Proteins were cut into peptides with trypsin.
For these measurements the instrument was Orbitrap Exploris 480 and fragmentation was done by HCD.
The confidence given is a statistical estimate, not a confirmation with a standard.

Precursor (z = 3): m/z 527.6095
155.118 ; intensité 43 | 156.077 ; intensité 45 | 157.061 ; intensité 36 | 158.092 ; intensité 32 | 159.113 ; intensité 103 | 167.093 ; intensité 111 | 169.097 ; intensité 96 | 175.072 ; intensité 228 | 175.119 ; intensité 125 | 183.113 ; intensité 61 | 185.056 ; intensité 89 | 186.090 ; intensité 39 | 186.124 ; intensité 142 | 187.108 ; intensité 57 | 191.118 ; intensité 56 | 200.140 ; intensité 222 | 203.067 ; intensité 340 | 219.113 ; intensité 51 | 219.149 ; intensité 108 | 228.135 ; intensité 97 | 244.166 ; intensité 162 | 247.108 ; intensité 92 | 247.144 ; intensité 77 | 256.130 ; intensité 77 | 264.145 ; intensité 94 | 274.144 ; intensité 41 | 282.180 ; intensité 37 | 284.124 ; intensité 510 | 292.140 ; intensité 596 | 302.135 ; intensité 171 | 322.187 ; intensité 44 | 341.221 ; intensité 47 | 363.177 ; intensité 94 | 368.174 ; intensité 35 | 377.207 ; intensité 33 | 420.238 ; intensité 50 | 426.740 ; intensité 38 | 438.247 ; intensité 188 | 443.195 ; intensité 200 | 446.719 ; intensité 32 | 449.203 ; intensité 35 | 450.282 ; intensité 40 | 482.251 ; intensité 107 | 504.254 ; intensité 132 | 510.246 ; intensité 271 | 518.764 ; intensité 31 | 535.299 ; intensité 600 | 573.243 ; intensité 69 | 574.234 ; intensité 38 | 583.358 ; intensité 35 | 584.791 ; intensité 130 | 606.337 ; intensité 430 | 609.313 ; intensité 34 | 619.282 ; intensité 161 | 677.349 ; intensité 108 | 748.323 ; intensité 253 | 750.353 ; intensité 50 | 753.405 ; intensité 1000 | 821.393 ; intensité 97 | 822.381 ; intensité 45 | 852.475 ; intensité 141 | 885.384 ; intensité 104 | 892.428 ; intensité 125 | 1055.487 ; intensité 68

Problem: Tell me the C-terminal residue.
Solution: Arginine, i.e. R.

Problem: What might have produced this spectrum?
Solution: NLK[+57.0215]LGIHEDSQNR
Posterior probability: 0.90

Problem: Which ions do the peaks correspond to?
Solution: {"y1": 175.119, "y4": 504.254, "y5": 619.282, "y6": 748.323, "y7": 885.384, "y7++": 443.195, "y9": 1055.487, "y10++": 584.791, "y11++": 677.349, "b2": 228.135, "b5": 583.358, "y1-NH3": 158.092, "a2": 200.140}

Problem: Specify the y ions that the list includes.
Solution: y1, y4, y5, y6, y7, y9, y10 and y11.

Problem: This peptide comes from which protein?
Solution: Heat shock protein 83 (Hsp83, Q9BLC5), residues 429 to 441; the same sequence is also encoded elsewhere (other genes: 1).